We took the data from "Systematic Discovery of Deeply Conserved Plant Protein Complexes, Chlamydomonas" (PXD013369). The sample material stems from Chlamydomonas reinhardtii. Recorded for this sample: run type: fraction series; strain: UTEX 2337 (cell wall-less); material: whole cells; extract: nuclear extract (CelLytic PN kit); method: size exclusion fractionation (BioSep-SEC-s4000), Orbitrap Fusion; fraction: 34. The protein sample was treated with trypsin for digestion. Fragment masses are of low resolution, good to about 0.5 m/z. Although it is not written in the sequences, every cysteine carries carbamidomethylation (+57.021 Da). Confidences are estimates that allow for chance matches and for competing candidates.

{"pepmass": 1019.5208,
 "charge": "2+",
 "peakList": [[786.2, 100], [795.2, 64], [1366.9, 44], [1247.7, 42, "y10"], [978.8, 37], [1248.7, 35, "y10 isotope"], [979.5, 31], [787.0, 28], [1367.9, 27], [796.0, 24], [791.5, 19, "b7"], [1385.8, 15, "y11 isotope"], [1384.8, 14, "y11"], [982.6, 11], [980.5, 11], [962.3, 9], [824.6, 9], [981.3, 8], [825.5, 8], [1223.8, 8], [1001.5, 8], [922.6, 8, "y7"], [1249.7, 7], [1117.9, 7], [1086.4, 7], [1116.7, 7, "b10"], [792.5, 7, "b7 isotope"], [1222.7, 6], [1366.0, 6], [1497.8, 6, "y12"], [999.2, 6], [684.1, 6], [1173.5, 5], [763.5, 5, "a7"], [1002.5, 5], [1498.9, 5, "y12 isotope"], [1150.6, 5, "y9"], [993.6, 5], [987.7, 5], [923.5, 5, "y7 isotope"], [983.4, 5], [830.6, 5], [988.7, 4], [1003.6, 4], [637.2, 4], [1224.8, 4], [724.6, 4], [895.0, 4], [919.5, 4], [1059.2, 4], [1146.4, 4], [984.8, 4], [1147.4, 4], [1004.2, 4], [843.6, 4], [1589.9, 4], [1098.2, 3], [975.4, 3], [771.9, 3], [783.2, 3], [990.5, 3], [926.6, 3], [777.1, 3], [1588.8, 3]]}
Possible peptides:
* LQAEVLHPLDQWQAAYR - probable
Modifications: none | Molecular formula: C93H140N26O26 | Calculated monoisotopic mass: 2037.0432 Da | Error: -7.9 ppm | Backbone bonds with an ion: 5 of 16 | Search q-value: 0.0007 | From protein: BAR domain-containing protein (CHLRE_09g392500v5, A8IZS7) | Position in protein: 116-132 | Species: Chlamydomonas reinhardtii | Order not fixed by the main ion series: L1-V5, L9-D10, Q11-R17